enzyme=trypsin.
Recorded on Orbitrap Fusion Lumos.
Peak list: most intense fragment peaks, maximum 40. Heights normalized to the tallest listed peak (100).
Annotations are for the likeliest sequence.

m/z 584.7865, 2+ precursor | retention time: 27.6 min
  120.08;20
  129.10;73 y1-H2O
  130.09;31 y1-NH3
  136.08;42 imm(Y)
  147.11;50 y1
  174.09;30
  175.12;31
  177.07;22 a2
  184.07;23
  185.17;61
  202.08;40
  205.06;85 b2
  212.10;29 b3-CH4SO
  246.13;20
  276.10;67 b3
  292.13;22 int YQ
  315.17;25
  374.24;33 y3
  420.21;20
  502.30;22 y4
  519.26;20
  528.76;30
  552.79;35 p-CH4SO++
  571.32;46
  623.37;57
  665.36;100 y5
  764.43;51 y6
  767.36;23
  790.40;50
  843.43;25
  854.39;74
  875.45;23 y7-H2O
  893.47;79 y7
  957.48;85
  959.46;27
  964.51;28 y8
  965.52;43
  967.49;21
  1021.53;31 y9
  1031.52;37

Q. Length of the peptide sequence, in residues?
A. Residue count: 10.

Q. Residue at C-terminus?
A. K, lysine.

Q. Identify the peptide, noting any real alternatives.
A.
#1 M(+15.99)GAEVYQNLK (99%)